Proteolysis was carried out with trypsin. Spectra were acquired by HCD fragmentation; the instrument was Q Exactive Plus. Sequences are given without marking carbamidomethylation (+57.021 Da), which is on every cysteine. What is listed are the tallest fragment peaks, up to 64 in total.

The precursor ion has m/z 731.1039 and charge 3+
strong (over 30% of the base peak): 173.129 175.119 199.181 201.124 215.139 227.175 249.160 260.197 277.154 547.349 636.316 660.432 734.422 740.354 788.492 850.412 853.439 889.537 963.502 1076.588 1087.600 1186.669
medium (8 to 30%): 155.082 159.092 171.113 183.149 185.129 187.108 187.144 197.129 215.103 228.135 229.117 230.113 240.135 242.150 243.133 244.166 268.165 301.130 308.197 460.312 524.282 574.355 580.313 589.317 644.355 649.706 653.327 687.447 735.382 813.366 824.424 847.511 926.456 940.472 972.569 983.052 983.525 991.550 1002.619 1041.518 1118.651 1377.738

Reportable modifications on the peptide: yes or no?
None.

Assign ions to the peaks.
260.197 = y2 +LK; 187.144 = y3++ +I; 460.312 = y4 +S; 547.349 = y5 +S; 660.432 = y6 +L; 788.492 = y7 +Q; 889.537 = y8 +T; 1002.619 = y9 +L; 983.052 = y18++; 227.175 = b2 +LL; 1076.588 = b10; 199.181 = a2; 308.197 = internal LPP; 636.316 = internal PPLPCA

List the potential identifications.
  LLPPLPCAVDLLTQLSSILK	99%

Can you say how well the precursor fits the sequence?
Calculated m/z: 731.0972; error: +9.2 ppm.

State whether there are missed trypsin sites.
None were missed.

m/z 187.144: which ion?
It is y3++ at m/z 187.144: the last 3 residues (ILK), charge 2+.